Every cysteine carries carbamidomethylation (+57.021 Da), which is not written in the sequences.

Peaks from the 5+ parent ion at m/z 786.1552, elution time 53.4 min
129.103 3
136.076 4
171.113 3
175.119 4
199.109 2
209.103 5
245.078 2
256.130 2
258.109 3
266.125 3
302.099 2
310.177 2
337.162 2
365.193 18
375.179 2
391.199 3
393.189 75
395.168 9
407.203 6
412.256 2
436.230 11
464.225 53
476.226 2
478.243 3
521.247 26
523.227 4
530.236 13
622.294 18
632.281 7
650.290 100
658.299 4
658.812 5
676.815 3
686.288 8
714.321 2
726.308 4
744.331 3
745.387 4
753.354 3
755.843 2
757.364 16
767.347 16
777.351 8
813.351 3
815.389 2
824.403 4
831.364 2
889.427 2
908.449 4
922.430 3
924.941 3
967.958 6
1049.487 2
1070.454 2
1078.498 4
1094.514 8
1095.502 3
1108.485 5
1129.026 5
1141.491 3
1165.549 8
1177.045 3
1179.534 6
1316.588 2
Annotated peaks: 889.427 [y15^2]; 924.941 [y16^2]; 1078.498 [y19^2]; 1129.026 [y20^2]; 744.331 [b6]; 831.364 [b7]; 1316.588 [b11]; 129.103 [y1-18]; 523.227 [y8-17^2]; 813.351 [b7-18]; 464.225 [b8-17^2]; 650.290 [b11-17^2]; 714.321 [b13-17^2]; 256.130 [internal-PTG]; 258.109 [internal-EGA]; 302.099 [internal-DEG]; 136.076 [immonium Y]
First choice: SYHVQESLQDEGAEPTGYSAELSSEGIRDDRN[+0.9840]EEK
Probability: 0.60

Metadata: Taxon: Homo sapiens. The sample: clinical group: histologically normal; time: fetal; material: liver; extract: basic reversed-phase peptide fractionation; method: basic reversed-phase fractionation, LTQ Orbitrap Elite; fraction: 08. The method of fragmentation was HCD.